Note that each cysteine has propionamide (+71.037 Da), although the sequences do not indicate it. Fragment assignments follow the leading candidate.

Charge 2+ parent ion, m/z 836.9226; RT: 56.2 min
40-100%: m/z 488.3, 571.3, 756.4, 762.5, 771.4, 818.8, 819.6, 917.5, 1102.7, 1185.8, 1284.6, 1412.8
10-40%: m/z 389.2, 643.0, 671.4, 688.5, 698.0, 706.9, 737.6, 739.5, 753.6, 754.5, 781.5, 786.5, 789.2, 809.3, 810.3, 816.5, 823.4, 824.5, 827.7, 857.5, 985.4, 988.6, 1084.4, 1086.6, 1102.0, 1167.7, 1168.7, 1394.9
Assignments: 389.2 [y4] | 488.3 [y5] | 688.5 [y7] | 816.5 [y8] | 917.5 [y9] | 988.6 [y10] | 1102.7 [y11] | 571.3 [b5] | 756.4 [b7] | 857.5 [b8] | 985.4 [b9] | 1086.6 [b10] | 1185.8 [b11] | 1284.6 [b12] | 1412.8 [b14] | 671.4 [y7-17] | 739.5 [b7-17]
Candidates:
1) EIDNVNATQTVVGAEL - firm, 99%
Formula: C70H117N19O28
Precursor mass error: -0.5 ppm
Explained intensity: 54%
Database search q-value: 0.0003
Order not shown by the fragments: E1-V5, G13-A14, E15-L16

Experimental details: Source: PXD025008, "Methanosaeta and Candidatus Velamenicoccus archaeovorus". Recorded for this sample: run type: fraction series; organism: Methanosaeta and Candidatus Velamenicoccus archaeovorus (enrichment culture); material: cells; medium: methanogenic medium with limonene as carbon source; fraction: gel slice 10. Digestion of the proteins employed trypsin. Instrument: LTQ Orbitrap Velos, CID. Fragment masses are of low resolution, good to about 0.5 m/z.